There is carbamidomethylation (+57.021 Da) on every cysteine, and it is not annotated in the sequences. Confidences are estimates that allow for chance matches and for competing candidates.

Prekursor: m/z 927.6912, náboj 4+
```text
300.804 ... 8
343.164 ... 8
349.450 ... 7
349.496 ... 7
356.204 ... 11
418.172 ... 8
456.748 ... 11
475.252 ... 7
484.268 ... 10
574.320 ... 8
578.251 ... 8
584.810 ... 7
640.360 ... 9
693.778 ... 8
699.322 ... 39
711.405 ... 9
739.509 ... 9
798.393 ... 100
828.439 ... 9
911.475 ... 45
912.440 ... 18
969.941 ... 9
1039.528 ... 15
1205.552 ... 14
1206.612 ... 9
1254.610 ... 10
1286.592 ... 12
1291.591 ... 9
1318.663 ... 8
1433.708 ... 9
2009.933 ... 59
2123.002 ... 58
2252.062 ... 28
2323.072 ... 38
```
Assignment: RAQPMDVLQSCVAELADYDLNIDDFSKEAHTR
Estimated confidence: 99%
Explained intensity: 79%
Bonds covered: 17 of 31
Source protein: Citrate synthase (gltA, A0A060HJQ2)
Residues the ladder does not order: R1-Q3, P4-D6, Y18-N21, D23-F25, S26-E28, A29-R32
Explained peaks: 484.268 [y4], 828.439 [y7], 1205.552 [y10], 1318.663 [y11], 912.440 [y15^2], 969.941 [y16^2], 2009.933 [y17], 2123.002 [y18], 2252.062 [y19], 2323.072 [y20], 1291.591 [y22^2], 356.204 [b3], 699.322 [b6], 798.393 [b7], 911.475 [b8], 1039.528 [b9], 1286.592 [b11], 418.172 [SCVA internal]

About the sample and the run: Sample origin: Nitrososphaera viennensis EN76. Digestion enzyme: trypsin. Run on Q Exactive Plus. Where isotope peaks gave a fragment's charge, it was converted to its singly charged m/z.